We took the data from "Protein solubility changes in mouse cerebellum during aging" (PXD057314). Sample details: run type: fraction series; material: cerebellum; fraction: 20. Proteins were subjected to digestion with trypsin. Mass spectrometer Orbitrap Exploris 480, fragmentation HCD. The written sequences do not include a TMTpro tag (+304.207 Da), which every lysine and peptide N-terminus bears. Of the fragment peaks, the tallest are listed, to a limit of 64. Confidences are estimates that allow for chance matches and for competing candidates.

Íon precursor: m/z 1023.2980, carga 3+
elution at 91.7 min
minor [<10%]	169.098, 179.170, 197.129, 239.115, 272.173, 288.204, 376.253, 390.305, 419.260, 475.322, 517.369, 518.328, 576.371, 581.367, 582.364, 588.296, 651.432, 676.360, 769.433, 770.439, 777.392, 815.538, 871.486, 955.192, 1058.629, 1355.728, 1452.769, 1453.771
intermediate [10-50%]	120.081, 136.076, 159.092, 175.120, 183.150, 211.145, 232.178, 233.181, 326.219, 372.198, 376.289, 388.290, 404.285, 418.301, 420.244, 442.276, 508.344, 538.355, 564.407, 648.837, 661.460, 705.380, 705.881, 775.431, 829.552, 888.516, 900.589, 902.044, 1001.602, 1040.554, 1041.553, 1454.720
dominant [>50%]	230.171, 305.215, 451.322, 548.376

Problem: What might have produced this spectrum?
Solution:
1. DQGAVLLGPVKDLGPVAPAPIK, probability 0.99

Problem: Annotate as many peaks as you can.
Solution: cleaved tag at 305.215; b1 at 420.244; y1 at 451.322; y2 at 564.407; b3-NH3 at 588.296; y3 at 661.460; b4 at 676.360; b5 at 775.431; y5 at 829.552; b6-NH3 at 871.486; b6 at 888.516; y6 at 900.589; b7 at 1001.602; b8 at 1058.629